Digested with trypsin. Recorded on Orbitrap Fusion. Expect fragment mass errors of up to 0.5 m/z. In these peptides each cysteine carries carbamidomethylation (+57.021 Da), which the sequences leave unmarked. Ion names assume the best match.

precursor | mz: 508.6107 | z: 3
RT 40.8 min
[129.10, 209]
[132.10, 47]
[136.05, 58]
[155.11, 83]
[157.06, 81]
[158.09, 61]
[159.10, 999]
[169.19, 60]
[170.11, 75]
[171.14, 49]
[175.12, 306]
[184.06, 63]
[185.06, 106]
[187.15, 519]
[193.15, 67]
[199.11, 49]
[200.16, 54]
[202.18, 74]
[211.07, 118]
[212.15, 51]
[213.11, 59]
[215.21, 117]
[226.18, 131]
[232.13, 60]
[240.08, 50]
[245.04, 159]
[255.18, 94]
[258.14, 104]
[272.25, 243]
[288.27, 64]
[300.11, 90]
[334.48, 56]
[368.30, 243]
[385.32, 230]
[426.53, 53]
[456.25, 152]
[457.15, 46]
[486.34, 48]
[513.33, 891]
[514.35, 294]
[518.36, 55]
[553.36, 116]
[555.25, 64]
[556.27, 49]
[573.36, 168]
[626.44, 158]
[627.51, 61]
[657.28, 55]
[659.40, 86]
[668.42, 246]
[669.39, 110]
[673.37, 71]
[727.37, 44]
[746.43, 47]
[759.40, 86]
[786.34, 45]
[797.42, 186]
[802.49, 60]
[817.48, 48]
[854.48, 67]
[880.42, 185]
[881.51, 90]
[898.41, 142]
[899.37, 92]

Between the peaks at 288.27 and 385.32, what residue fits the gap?
The residue mass of proline (P) is 97.05, which matches the gap of 97.05.

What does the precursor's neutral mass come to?
From (m/z − 1.00728) × 3 we get 1522.810 Da.

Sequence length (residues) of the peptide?
The peptide has 14 residues.

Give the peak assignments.
175.12 (y1 +R) | 288.27 (y2 +L) | 385.32 (y3 +P) | 193.15 (y3++) | 456.25 (y4 +A) | 513.33 (y5 +G) | 626.44 (y6 +L) | 486.34 (y9++ +DET) | 185.06 (b2 +LA) | 553.36 (b5 +RPD) | 668.42 (b6 +D) | 797.42 (b7 +E) | 898.41 (b8 +T) | 368.30 (y3-NH3) | 880.42 (b8-H2O) | 157.06 (y1-H2O or a2) | 457.15 (y4 isotope) | 514.35 (y5 isotope) | 627.51 (y6 isotope) | 669.39 (b6 isotope) | 881.51 (b8-H2O isotope) | 899.37 (b8 isotope)

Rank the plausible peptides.
LARPDDETLGAPLR - secure, 99%

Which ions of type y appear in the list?
y1, y2, y3, y4, y5, y6 and y9.

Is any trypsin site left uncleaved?
It has none.